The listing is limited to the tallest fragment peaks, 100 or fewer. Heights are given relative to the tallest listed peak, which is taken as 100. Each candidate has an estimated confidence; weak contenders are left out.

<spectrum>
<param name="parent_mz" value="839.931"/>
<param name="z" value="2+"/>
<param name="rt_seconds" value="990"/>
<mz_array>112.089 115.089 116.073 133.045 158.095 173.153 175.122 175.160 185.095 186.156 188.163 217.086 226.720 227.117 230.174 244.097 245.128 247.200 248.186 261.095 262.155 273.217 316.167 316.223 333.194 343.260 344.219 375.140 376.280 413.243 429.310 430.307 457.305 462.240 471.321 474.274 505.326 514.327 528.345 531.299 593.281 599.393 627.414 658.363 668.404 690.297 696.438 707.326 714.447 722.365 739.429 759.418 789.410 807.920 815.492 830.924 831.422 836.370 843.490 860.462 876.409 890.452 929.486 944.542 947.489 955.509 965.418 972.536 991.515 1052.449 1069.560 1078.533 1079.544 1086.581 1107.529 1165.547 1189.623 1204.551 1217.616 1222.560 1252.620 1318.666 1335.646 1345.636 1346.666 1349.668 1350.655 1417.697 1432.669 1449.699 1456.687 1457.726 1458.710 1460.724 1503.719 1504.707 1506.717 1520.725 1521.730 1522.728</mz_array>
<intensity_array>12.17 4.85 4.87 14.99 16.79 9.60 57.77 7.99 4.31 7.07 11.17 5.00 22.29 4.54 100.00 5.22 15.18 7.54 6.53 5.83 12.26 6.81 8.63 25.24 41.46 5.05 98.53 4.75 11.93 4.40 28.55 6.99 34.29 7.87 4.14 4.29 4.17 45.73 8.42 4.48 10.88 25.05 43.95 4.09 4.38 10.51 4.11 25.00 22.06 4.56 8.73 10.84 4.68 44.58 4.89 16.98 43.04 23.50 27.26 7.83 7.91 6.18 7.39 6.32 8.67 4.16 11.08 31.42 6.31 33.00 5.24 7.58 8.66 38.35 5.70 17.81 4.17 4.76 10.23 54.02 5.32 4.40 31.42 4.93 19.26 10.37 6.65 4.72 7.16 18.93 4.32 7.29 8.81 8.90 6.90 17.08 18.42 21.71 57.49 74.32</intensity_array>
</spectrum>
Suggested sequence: (tmt)-NLGLSEENMEASR 99%
Share of listed intensity explained: 62% | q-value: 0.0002 | Observed mass: 1677.847 Da
Peak labels: 112.089 [Imm-R-17], 158.095 [y1-17], 175.122 [y1], 217.086 [int(SE)], 230.174 [tag ion], 244.097 [int(EN)], 245.128 [y2-17], 261.095 [int(ME)], 262.155 [y2], 316.167 [y3-17], 316.223 [a1], 333.194 [y3], 344.219 [b1], 375.140 [int(ENM)], 429.310 [a2], 430.307 [a2 iso1], 457.305 [b2], 462.240 [y4], 514.327 [b3], 593.281 [y5], 627.414 [b4], 690.297 [y6-17], 696.438 [b5-18], 707.326 [y6], 714.447 [b5], 815.492 [a6], 830.924 [parent-18^2], 831.422 [parent-17^2], 836.370 [y7], 843.490 [b6], 944.542 [a7], 955.509 [b7-17], 965.418 [y8], 972.536 [b7], 1052.449 [y9], 1069.560 [b8-17], 1086.581 [b8], 1189.623 [a9], 1204.551 [y11-18], 1217.616 [b9], 1222.560 [y11], 1318.666 [a10], 1335.646 [y12], 1346.666 [b10], 1417.697 [b11]
Likely co-fragmented peptide: (tmt)-LQGAC(cam)TSC(cam)PSSSTTMTM(ox)GIER [z=3] - 471.321 [b2], 474.274 [y4], 528.345 [b3], 722.365 [y6], 759.418 [b5], 860.462 [b6], 947.489 [b7], 1107.529 [b8]

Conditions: Sample source (organism): Arabidopsis thaliana. The digest was prepared with trypsin. Mass spectrometer Q Exactive, fragmentation HCD.